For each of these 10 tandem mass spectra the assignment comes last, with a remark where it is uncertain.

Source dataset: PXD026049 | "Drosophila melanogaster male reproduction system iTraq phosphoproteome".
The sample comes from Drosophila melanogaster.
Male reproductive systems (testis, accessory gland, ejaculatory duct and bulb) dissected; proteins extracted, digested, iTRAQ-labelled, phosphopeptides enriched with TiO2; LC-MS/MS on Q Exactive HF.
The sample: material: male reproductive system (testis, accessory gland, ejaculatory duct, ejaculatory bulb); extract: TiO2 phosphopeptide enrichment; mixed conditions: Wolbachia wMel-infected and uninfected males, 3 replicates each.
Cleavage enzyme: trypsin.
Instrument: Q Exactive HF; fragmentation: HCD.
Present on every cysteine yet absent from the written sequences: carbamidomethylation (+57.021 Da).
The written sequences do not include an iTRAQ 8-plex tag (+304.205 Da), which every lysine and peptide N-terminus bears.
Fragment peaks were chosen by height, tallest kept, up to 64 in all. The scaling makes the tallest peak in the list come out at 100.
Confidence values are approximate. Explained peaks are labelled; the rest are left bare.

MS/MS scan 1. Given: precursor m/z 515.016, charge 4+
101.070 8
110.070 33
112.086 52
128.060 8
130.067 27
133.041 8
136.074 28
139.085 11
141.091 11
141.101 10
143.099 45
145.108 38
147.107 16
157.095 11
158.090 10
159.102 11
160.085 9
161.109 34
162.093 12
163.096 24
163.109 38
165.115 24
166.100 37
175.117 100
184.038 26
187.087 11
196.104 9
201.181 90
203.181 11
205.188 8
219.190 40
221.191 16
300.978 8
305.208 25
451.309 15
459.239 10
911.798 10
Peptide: none found
Measured neutral mass: 2056.035 Da

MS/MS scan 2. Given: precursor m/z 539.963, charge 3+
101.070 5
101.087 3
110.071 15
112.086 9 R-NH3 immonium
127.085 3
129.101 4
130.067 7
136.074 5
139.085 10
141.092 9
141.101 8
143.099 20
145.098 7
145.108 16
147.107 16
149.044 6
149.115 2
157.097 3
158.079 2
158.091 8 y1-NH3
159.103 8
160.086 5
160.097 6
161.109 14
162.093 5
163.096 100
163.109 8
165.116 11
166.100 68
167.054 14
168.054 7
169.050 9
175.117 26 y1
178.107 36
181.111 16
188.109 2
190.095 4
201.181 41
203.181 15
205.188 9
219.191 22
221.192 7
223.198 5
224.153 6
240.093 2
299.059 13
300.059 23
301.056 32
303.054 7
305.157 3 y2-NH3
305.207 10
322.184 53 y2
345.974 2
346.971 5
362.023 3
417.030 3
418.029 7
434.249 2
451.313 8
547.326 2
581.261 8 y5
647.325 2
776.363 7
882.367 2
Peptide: KGGADSGDFR (confidence 40%)
Measured neutral mass: 1616.867 Da

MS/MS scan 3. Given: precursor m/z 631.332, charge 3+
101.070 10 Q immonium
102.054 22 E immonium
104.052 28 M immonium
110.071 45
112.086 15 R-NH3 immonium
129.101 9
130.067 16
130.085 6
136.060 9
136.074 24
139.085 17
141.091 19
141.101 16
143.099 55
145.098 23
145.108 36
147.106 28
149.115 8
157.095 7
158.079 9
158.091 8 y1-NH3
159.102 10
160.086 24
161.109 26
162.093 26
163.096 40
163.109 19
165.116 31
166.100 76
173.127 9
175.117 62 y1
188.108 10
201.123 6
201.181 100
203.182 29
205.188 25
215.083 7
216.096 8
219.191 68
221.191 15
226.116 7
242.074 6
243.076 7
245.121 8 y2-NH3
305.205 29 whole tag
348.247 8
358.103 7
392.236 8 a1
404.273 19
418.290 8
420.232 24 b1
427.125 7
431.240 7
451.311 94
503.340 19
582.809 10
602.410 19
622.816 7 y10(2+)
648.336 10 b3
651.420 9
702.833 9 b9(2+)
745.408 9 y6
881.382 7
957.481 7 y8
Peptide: DVEMRPDEQIISR (confidence 80%)
Measured neutral mass: 1890.974 Da

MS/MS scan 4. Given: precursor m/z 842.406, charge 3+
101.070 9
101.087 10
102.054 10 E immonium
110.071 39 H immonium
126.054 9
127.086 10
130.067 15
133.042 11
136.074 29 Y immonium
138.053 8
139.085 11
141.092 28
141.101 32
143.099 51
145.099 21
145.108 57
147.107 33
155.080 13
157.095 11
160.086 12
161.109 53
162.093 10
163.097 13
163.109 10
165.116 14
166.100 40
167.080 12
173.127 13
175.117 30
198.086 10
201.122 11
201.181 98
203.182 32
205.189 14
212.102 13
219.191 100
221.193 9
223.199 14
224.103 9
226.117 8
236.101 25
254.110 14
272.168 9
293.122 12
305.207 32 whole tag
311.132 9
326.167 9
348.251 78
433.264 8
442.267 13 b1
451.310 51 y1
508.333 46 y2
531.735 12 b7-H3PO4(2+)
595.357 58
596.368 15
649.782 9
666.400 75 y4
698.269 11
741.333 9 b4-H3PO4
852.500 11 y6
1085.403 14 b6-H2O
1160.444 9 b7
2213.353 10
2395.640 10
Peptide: HDS(+79.97)DTYGPSSIESVASGK (confidence 55%); or HDSDT(+79.97)YGPSSIESVASGK (confidence 20%); or HDSDTY(+79.97)GPSSIESVASGK (confidence 10%)
Measured neutral mass: 2524.196 Da

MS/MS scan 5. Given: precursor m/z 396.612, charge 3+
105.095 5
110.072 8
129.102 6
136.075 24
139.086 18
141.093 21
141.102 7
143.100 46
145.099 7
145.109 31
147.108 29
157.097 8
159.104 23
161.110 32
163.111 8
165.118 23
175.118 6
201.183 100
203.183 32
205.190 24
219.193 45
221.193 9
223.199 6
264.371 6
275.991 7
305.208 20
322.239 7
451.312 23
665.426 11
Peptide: unknown
Measured neutral mass: 1186.814 Da

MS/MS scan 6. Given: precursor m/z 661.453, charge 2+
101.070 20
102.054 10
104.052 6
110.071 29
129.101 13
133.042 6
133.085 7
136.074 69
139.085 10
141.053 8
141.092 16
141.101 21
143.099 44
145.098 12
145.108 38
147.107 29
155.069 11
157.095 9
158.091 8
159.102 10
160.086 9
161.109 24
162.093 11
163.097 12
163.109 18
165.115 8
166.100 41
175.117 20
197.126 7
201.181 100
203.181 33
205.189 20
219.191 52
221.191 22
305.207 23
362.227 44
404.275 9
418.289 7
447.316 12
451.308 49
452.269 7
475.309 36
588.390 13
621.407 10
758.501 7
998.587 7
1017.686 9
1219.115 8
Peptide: unassigned
Measured neutral mass: 1320.891 Da

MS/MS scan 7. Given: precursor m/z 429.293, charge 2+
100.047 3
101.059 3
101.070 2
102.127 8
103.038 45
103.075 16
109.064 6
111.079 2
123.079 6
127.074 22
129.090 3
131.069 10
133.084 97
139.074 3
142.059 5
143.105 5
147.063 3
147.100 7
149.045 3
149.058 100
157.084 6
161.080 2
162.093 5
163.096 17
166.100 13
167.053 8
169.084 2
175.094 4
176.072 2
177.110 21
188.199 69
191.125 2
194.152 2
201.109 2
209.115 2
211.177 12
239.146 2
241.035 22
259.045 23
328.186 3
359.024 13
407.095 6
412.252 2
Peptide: none found
Measured neutral mass: 856.571 Da

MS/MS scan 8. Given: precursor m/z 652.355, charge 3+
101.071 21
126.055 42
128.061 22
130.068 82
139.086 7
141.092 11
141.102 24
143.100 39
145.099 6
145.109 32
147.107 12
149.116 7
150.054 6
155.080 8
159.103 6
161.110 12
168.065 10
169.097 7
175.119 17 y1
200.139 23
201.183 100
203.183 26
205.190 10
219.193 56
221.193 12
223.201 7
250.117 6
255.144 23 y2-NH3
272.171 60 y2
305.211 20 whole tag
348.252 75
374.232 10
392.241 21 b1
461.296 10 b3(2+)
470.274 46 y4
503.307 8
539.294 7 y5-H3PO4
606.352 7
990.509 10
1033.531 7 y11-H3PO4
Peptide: SKPAAGPTS(+79.97)PTPR (confidence 80%)
Measured neutral mass: 1954.043 Da

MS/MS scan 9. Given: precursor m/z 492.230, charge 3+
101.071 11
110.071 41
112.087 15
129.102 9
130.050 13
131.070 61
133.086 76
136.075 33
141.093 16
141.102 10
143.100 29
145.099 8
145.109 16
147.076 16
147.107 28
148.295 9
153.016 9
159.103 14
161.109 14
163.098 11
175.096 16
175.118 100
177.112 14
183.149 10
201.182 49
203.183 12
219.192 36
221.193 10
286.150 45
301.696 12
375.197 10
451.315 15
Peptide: unidentified
Measured neutral mass: 1473.668 Da

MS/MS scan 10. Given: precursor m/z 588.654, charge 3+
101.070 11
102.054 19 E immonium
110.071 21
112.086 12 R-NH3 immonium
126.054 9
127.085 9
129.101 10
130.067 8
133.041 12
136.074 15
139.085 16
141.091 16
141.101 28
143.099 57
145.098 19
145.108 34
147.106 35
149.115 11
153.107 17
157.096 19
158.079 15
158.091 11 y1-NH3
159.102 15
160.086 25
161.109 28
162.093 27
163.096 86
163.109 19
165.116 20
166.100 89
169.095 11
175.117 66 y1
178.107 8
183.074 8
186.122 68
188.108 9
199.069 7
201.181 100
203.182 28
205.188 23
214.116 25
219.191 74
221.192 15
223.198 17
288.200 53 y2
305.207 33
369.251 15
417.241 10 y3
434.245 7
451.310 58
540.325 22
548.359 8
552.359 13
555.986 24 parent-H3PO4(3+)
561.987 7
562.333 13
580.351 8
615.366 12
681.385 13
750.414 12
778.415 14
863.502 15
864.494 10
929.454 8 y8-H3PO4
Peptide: KSNS(+79.97)LEELR (confidence 40%); or KS(+79.97)NSLEELR (confidence 5%)
Measured neutral mass: 1762.940 Da